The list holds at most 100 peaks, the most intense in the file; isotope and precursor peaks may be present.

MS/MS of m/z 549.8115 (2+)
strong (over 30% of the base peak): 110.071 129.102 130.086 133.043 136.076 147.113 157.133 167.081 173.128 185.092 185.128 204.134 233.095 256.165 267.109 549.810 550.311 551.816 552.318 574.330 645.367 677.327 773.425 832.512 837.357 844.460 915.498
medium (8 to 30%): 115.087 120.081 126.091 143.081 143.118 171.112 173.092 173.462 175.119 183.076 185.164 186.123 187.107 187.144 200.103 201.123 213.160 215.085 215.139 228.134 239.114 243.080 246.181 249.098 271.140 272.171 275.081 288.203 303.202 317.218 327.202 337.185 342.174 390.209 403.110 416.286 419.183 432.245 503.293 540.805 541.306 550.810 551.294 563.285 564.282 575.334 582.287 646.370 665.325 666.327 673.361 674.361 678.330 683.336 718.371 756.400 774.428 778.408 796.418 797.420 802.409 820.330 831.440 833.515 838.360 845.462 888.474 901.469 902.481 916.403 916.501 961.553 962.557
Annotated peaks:
* 147.113 = y1
* 204.134 = y2
* 303.202 = y3
* 416.286 = y4
* 832.512 = y8
* 961.553 = y9
* 267.109 = b2
* 582.287 = b5
* 683.336 = b6
* 342.174 = b6++
* 796.418 = b7
* 129.102 = y1-H2O
* 130.086 = y1-NH3
* 186.123 = y2-H2O
* 187.107 = y2-NH3
* 249.098 = b2-H2O
* 665.325 = b6-H2O
* 778.408 = b7-H2O
* 239.114 = a2
* 540.805 = p-H2O++
* 549.810 = p++
* 110.071 = Imm-H
* 541.306 = p-H2O++ M+1
* 550.311 = p++ M+1
* 550.810 = p++ M+2
* 666.327 = b6-H2O M+1
* 797.420 = b7 M+1
* 833.515 = y8 M+1
* 962.557 = y9 M+1
Best match: HETTITLVGK
Assignment confidence: confident
Also possible: none found
Elemental formula: C48H83N13O16
Error: +0.3 ppm
Likely also present: EMC(cam)NMDAVK, charge 2, m/z 549.23; its peaks: y2 246.181, y3 317.218, y4 432.245, y5 563.285, y6 677.327, y7 837.357

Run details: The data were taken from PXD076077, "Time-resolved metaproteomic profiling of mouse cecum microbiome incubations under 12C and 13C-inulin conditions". For digestion, trypsin was used. Fragmentation: HCD; instrument: Orbitrap Fusion.